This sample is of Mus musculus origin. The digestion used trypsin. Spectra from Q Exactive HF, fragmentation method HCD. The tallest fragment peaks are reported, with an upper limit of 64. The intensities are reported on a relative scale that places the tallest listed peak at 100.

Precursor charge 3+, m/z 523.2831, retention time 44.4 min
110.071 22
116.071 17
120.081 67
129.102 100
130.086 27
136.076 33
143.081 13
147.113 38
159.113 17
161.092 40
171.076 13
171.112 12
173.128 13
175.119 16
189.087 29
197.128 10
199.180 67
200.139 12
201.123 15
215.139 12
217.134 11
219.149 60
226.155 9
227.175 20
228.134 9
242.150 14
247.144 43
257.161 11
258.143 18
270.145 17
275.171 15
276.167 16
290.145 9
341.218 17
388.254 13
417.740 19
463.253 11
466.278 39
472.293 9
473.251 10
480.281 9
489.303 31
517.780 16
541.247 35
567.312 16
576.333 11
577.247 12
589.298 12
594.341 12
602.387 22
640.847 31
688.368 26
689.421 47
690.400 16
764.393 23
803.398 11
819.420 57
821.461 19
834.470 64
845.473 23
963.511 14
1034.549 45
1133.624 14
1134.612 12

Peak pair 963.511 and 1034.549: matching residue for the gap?
The step is 71.038; alanine (A) has residue mass 71.037 and matches it.

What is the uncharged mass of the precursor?
The calculation (m/z − 1.00728) × 3 returns 1566.827 Da.

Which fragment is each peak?
| m/z | ion |
|---|---|
| 147.113 | y1 |
| 197.128 | y3(2+) |
| 480.281 | y4 |
| 834.470 | y7 |
| 417.740 | y7(2+) |
| 963.511 | y8 |
| 1034.549 | y9 |
| 517.780 | y9(2+) |
| 1133.624 | y10 |
| 567.312 | y10(2+) |
| 640.847 | y11(2+) |
| 189.087 | b2 |
| 129.102 | y1-18 |
| 130.086 | y1-17 |
| 463.253 | y4-17 |
| 473.251 | y8-18(2+) |
| 171.076 | b2-18 |
| 270.145 | b3-18 |
| 161.092 | a2 |
| 589.298 | int(PKESF) |
| 688.368 | int(PKESFV) |
| 120.081 | imm F |

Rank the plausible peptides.
TSVFVAEPKESFVK
Reliability: secure, 99%

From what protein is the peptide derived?
Myosin-2 (Myh2, G3UW82), residues 36 to 49.

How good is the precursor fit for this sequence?
That is an error of -1.2 ppm, since the calculated m/z is 523.2837.